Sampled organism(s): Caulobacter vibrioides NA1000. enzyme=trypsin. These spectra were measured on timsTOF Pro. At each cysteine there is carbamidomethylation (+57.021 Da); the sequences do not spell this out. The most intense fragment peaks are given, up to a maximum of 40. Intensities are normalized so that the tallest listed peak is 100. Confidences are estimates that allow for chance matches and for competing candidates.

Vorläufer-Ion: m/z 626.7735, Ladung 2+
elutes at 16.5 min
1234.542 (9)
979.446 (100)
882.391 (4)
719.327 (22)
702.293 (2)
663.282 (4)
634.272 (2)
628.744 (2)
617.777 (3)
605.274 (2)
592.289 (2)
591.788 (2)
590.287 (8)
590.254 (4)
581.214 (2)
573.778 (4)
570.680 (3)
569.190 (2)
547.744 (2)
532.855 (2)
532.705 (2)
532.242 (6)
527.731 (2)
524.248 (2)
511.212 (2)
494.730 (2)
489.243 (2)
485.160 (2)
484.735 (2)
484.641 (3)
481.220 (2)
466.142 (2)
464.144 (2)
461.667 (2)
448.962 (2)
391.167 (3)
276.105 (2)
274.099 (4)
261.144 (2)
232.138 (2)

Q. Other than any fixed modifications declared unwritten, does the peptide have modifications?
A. None.

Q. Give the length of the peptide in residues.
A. The peptide has 11 residues.

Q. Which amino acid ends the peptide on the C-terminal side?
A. Arginine, i.e. R.

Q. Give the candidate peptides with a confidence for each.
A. DGTPYETEQGR [confident]

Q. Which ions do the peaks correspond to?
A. 232.138: y2, 489.243: y4, 590.287: y5, 719.327: y6, 882.391: y7, 979.446: y8, 274.099: b3, 702.293: y6-NH3, 481.220: y8-H2O(2+), 532.242: y9-NH3(2+), 617.777: parent-H2O(2+)